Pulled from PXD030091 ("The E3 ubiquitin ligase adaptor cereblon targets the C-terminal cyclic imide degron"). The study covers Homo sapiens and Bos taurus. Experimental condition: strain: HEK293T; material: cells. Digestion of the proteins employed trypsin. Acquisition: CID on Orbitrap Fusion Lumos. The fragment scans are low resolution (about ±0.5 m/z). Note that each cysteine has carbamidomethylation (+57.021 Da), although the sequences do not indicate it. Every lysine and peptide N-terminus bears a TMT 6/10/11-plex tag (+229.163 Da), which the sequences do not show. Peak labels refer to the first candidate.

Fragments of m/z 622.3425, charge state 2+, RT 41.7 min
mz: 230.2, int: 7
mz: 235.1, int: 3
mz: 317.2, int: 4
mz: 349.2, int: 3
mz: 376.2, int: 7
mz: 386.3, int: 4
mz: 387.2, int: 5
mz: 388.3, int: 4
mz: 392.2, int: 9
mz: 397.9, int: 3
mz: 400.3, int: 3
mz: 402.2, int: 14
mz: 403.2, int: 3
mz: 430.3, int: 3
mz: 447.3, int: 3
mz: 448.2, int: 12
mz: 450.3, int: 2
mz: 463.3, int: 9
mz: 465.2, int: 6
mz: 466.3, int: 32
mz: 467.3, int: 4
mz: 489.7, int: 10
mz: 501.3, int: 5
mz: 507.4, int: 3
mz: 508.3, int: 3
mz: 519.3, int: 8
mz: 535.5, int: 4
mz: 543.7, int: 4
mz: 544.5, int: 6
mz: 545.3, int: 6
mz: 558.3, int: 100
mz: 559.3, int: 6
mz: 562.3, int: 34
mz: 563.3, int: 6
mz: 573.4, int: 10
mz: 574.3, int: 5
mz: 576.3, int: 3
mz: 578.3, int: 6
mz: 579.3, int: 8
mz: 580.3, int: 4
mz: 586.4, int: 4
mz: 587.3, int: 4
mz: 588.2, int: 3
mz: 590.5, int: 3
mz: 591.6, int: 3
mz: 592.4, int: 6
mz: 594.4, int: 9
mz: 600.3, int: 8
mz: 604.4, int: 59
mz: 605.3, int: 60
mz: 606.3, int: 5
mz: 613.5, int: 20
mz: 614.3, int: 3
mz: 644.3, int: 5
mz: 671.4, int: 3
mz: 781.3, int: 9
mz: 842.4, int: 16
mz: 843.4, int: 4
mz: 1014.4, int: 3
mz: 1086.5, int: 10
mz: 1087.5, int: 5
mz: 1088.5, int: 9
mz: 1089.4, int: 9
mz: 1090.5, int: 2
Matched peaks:
376.2: y1 +K
463.3: y2 +S
600.3: y3 +H
671.4: y4 +A
842.4: y6 +GN
402.2: b2 +GD
573.4: b4 +GN
644.3: b5 +A
781.3: b6 +H
613.5: precursor-H2O++
403.2: b2 iso1
574.3: b4 iso1
843.4: y6 iso1
Shortlist:
1) GDGNAHSK: strong, 90%
PTMs: only the fixed ones | Chemical formula: C46[13C]8H88N14[15N]2O17 | Monoisotopic mass: 1242.6722 Da | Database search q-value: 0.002 | Neutral mass: 1242.670 Da | Order not fixed by the main ion series: G1-D2, G3-N4